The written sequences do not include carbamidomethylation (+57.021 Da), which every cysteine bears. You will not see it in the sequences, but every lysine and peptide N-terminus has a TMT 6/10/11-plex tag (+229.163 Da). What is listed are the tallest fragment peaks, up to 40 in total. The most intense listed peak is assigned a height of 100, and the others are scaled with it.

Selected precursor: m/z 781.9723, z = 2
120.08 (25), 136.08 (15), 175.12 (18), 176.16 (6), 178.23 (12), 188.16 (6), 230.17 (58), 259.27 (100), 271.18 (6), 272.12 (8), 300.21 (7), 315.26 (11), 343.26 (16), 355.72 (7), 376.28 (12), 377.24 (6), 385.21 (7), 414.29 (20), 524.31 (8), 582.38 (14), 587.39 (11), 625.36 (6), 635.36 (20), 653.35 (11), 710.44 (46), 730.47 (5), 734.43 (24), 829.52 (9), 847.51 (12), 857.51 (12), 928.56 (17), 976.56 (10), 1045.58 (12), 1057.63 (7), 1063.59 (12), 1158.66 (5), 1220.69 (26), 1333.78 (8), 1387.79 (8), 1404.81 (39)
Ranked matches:
* IYEVLESLVIR (0.50)
* IYEVLESLVLR (0.50)
Annotated peaks, taking the likeliest candidate: 136.08: imm Y; 175.12: y1; 230.17: whole tag; 271.18: y2-NH3; 315.26: a1; 343.26: b1; 587.39: y5; 635.36: b3; 734.43: b4; 829.52: y7; 847.51: b5; 976.56: b6; 1045.58: b7-H2O; 1057.63: y9; 1063.59: b7; 1158.66: b8-H2O; 1220.69: y10

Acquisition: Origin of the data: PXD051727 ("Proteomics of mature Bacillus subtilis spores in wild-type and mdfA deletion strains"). Material from Bacillus subtilis PY79 was analysed. The protease here was trypsin. MS used: Orbitrap Fusion.